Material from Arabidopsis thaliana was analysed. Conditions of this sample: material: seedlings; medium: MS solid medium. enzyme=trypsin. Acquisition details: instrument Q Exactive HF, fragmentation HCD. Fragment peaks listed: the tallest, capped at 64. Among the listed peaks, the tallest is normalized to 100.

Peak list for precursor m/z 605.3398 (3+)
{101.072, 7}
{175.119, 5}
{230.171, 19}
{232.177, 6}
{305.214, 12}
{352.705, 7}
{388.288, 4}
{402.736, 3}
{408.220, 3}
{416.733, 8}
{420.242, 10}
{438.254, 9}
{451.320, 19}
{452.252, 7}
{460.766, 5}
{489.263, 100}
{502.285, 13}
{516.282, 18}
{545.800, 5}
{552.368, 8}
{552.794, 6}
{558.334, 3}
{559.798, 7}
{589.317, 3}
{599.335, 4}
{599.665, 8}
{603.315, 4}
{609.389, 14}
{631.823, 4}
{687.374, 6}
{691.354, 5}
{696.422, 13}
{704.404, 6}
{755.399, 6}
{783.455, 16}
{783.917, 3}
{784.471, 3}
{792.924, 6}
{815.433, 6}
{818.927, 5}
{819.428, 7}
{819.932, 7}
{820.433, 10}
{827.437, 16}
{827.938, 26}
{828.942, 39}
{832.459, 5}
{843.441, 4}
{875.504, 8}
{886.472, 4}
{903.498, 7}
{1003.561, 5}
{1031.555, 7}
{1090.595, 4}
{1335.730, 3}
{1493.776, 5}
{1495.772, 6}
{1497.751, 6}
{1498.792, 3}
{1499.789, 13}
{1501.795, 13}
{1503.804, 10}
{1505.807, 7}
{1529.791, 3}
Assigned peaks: 451.320 [y1] | 516.282 [b7^2+] | 783.455 [y5] | 609.389 [y3] | 696.422 [y4] | 305.214 [intact tag] | 552.368 [y2] | 599.665 [parent-NH3^3+] | 875.504 [a6] | 416.733 [b5^2+] | 1031.555 [b7] | 559.798 [b8^2+] | 452.252 [b6^2+] | 352.705 [b4^2+] | 101.072 [Q immonium] | 903.498 [b6] | 687.374 [b4-NH3] | 815.433 [b5-NH3] | 704.404 [b4] | 1003.561 [a7] | 832.459 [b5] | 886.472 [b6-NH3] | 603.315 [b9^2+] | 631.823 [b10^2+] | 599.335 [parent-H2O^3+] | 408.220 [b5-NH3^2+] | 558.334 [b3-NH3]
Peptide candidates:
1. (tmtpro)-RGGEQAQSSGTK(tmtpro), very strong
Elemental formula: C62[13C]14H130N20[15N]4O26
Intensity explained: 35%
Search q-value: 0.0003
Neutral mass: 1812.998 Da
Residues the ladder does not order: R1-E4